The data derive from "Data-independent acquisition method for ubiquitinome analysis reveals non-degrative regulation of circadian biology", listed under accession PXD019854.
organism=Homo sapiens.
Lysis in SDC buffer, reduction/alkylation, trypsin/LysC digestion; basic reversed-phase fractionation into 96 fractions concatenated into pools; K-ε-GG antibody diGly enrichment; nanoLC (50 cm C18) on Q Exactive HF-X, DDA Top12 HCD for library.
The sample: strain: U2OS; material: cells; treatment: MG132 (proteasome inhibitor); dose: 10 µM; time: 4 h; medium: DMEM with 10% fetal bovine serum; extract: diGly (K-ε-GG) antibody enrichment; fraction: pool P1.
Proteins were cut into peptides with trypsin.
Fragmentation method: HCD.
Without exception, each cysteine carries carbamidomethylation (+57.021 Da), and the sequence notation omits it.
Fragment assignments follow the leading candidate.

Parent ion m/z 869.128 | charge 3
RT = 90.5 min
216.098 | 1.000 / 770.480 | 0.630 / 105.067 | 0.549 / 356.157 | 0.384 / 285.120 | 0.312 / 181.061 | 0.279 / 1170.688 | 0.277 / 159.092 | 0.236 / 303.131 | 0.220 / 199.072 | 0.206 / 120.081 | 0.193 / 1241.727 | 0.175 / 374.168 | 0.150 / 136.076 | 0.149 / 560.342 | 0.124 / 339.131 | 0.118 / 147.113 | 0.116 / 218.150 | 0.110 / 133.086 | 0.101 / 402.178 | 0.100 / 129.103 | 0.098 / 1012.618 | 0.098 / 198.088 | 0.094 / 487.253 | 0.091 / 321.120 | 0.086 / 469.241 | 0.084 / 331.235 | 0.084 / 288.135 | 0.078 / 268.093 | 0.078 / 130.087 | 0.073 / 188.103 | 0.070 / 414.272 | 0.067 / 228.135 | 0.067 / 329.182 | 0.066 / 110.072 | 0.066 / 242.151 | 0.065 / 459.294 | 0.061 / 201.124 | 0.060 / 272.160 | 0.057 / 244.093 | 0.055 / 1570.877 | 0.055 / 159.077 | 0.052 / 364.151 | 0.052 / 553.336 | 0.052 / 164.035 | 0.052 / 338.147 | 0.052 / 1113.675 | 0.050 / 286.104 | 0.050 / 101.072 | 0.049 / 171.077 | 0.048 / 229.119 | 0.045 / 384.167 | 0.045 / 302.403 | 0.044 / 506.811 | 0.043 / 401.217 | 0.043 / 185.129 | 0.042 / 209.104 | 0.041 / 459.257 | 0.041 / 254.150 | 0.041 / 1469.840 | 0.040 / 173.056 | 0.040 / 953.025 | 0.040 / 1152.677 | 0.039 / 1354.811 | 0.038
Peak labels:
| m/z | ion |
|---|---|
| 147.113 | y1 +K |
| 218.150 | y2 +A |
| 331.235 | y3 +L |
| 459.294 | y4 +Q |
| 560.342 | y5 +T |
| 770.480 | y7 +PL |
| 1012.618 | y8 +K[GG] |
| 506.811 | y8²⁺ |
| 1113.675 | y9 +T |
| 1170.688 | y10 +G |
| 1241.727 | y11 +A |
| 1354.811 | y12 +L |
| 1469.840 | y13 +D |
| 1570.877 | y14 +T |
| 216.098 | b2 +SQ |
| 303.131 | b3 +S |
| 374.168 | b4 +A |
| 487.253 | b5 +I |
| 129.103 | y1-H2O |
| 130.087 | y1-NH3 |
| 201.124 | y2-NH3 |
| 272.160 | y5-NH3²⁺ |
| 1152.677 | y10-H2O |
| 198.088 | b2-H2O |
| 199.072 | b2-NH3 |
| 285.120 | b3-H2O |
| 286.104 | b3-NH3 |
| 356.157 | b4-H2O |
| 469.241 | b5-H2O |
| 188.103 | a2 |
| 459.257 | a5 |
| 159.077 | int(SA) |
| 185.129 | int(AI) |
| 228.135 | int(IN) |
| 229.119 | int(DL) |
| 242.151 | int(QL) |
| 288.135 | int(TW) |
| 329.182 | int(INT) |
| 364.151 | int(FTD) |
| 384.167 | int(NTW-H2O) |
| 401.217 | int(GTK[GG]) |
| 402.178 | int(NTW) |
| 553.336 | int(PLTQL) |
| 101.072 | imm(Q) |
| 120.081 | imm(F) |
| 159.092 | imm(W) |
Possible peptides:
1. SQSAINTWFTDLAGTK[GG]PLTQLAK: 99%
Elemental formula: C116H185N31O37
Monoisotopic mass: 2604.3548 Da
Bonds covered: 17 of 22
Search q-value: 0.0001
Protein match: Mediator of RNA polymerase II transcription subunit 12 (MED12, Q93074)
Residues: 109-131
Taxon: Homo sapiens
Measured neutral mass: 2604.362 Da
Residues whose order the peaks leave open: S1-Q2, N6-F9, P17-L18